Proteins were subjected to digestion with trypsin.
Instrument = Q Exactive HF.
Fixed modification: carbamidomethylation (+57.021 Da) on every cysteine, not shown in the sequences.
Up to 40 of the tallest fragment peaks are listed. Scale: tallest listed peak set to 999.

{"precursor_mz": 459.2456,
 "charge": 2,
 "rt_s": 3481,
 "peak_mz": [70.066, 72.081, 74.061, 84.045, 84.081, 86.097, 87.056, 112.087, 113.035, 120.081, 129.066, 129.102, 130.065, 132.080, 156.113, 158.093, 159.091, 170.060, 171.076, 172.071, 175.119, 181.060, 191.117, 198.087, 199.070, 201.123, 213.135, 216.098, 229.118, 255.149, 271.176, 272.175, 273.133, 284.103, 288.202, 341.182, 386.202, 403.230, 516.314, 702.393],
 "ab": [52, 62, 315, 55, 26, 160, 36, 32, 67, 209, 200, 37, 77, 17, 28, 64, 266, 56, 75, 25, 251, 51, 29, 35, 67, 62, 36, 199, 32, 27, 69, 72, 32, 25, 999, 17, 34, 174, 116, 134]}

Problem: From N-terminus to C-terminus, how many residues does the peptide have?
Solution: Residues: 7.

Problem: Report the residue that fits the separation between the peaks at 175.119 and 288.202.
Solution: The match is leucine or isoleucine (L/I): gap 113.083, residue mass 113.084.

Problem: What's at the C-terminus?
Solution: Arginine (R).

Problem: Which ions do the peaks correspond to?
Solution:
- y1, 175.119
- y2, 288.202
- y3, 403.230
- y4, 516.314
- y5, 702.393
- b2, 216.098
- y1-NH3, 158.093
- y2-NH3, 271.176
- y3-NH3, 386.202
- b2-H2O, 198.087
- b2-NH3, 199.070
- a1, 74.061
- internal ID-CO, 201.123
- internal ID, 229.118
- L/I immonium, 86.097
- N immonium, 87.056
- R-NH3 immonium, 112.087
- W immonium, 159.091

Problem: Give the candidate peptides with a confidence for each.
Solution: TNWIDLR
Assignment confidence: 99%

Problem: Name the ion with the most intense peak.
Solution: That's y2 at m/z 288.202, in other words the last 2 residues (LR), charge 1+.

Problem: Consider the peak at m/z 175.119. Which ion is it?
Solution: The identity of the m/z 175.119 peak is y1: the last residue (R), charge 1+.